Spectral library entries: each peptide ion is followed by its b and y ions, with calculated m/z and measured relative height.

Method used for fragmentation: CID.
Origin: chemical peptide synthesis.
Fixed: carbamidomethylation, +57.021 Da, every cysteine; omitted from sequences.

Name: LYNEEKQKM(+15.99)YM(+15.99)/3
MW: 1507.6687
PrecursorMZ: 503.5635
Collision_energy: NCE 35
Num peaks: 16
166.053 6 y1
277.155 10 b2
329.117 1 y2
389.193 3 b6++
391.198 2 b3
430.704 2 y6++
453.222 2 b7++
476.152 7 y3
495.225 17 y7++
559.746 8 y8++
604.247 2 y4
616.768 100 y9++
649.283 3 b5
672.319 5 b10++
698.300 32 y10++
732.305 1 y5

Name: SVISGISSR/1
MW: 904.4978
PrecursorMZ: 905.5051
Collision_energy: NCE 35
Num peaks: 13
262.151 10 y2
300.192 17 b3
349.183 30 y3
387.224 8 b4
444.245 100 b5
462.267 25 y4
519.289 77 y5
557.329 57 b6
606.321 65 y6
644.361 22 b7
719.405 45 y7
731.393 7 b8
818.473 20 y8

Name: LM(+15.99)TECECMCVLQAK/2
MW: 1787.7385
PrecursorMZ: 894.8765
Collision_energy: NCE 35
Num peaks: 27
261.127 3 b2
346.208 21 y3
362.174 14 b3
459.293 38 y4
491.217 17 b4
558.361 14 y5
569.756 7 y9++
649.772 24 y10++
651.248 14 b5
714.293 10 y11++
718.392 52 y6
764.817 28 y12++
780.290 10 b6
838.334 45 y13++
849.432 62 y7
940.321 7 b7
1009.463 55 y8
1071.361 14 b8
1138.505 52 y9
1231.392 10 b9
1298.536 90 y10
1330.460 52 b10
1427.579 28 y11
1443.545 34 b11
1528.626 100 y12
1571.603 24 b12
1642.640 10 b13

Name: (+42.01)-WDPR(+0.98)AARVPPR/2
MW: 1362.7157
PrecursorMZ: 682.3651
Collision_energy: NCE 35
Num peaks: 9
369.224 3 y3
383.738 2 y7++
468.293 1 y4
510.807 100 y9++
546.783 1 b9++
695.431 1 y6
766.468 2 y7
995.506 2 b8
1092.558 1 b9

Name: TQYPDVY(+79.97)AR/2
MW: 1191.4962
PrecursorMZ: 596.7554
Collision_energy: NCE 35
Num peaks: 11
230.114 35 b2
393.177 38 b3
400.671 2 y6++
482.202 25 y7++
489.186 5 y3
490.230 1 b4
588.254 7 y4
703.281 4 y5
704.325 4 b6
800.334 100 y6
963.397 58 y7

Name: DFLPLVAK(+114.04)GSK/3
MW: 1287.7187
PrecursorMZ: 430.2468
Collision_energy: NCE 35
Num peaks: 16
234.145 1 y2
263.103 25 b2
291.166 5 y3
302.674 6 y5++
352.208 4 y6++
376.187 10 b3
408.751 2 y7++
457.277 75 y8++
499.787 2 b8++
513.819 100 y9++
533.304 3 y4
586.324 5 b5
587.353 7 y10++
604.341 6 y5
685.392 3 b6
703.410 2 y6